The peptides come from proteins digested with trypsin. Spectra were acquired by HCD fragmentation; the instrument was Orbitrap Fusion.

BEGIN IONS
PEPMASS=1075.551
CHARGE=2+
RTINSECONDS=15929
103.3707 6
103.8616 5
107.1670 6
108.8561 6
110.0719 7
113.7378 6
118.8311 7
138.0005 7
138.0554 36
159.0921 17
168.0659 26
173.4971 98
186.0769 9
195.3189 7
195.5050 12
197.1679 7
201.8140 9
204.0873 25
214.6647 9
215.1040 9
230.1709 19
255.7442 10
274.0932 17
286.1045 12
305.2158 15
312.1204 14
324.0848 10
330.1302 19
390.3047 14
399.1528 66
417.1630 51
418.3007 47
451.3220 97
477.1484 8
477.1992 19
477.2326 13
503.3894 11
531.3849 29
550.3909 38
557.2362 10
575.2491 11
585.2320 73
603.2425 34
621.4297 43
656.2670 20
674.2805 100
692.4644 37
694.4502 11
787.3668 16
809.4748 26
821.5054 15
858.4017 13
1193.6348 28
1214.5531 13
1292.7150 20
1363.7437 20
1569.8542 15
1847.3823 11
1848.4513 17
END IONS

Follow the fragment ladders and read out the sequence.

The precursor has m/z 1075.551 and charge 2+, which gives a neutral mass of 2149.087 Da.

y fragments, read from the C-terminus, starting with one water and one proton (19.018):
y1 451.3220: +432.3042 = K(+304.21)
y2 550.3909: +99.0689 = V
y3 621.4297: +71.0388 = A
y4 692.4644: +71.0347 = A
y5 821.5054: +129.0410 = E
y ion 1193.6348: +372.1294 = unidentified residues
y ion 1292.7150: +99.0802 = V
y ion 1363.7437: +71.0287 = A
Whole peptide (MH+) minus the last y ion: 786.35 = unidentified residues

From a start of one proton (1.007), the b ions read from the N-terminal end:
b2 215.1040: +214.0967 = possibly D + V (order not shown)
b3 330.1302: +115.0262 = D
b4 417.1630: +87.0328 = S
b5 603.2425: +186.0795 = W
b6 674.2805: +71.0380 = A
b7 787.3668: +113.0863 = L/I
b8 858.4017: +71.0349 = A

Together the steps give [214.0967 Da]DSWALAV[372.1294 Da]EAAVK(tmtpro), with each open stretch written as its mass. L stands for leucine or isoleucine, which have the same mass.

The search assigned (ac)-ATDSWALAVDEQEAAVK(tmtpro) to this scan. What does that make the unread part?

The gap of 214.0967 is (ac)-AT, calculated 214.095.
The gap of 372.1294 is DEQ, calculated 372.128.
Calculated mass 2149.086 Da; observed 2149.087 Da.

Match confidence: confident
Fragment annotation:
m/z 674.2805: b6
m/z 451.3220: y1
m/z 585.2320: b5-H2O
m/z 399.1528: b4-H2O
m/z 417.1630: b4
m/z 621.4297: y3
m/z 550.3909: y2
m/z 692.4644: y4
m/z 603.2425: b5
m/z 1193.6348: y8
m/z 656.2670: b6-H2O
m/z 1363.7437: y10
m/z 1292.7150: y9
m/z 330.1302: b3
m/z 159.0921: immonium W
m/z 787.3668: b7
m/z 305.2158: tag ion
m/z 821.5054: y5
m/z 312.1204: b3-H2O
m/z 858.4017: b8
m/z 575.2491: a5
m/z 215.1040: b2